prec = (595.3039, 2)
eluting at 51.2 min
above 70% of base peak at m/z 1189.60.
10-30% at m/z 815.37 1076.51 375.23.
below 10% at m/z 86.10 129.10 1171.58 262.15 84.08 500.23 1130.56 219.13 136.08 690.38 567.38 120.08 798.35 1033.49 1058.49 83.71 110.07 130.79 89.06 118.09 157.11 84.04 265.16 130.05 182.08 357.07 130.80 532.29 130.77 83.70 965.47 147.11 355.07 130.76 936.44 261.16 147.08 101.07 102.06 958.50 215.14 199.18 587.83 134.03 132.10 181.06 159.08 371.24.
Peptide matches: {"RPMDSLDSRL": "99%"}
Modified residues: none; Elemental formula: C48H84N16O17S; Theoretical neutral mass: 1188.5921 Da; Mass error: +1.0 ppm; Explained intensity: 60%; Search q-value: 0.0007; From protein: Signal transducer and activator of transcription 5A (STAT5A, P42229); Residues: 770-779; Taxon: Homo sapiens
Matched peaks: y1 at 132.10; y3 at 375.23; y6 at 690.38; y8 at 936.44; y9 at 1033.49; b4 at 500.23; b7 at 815.37; b7-NH3 at 798.35; p at 1189.60; imm(L/I) at 86.10

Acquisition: Source species: Homo sapiens. Which protease was used? None; the peptides were measured undigested. Tandem mass spectra were obtained on orbitrap.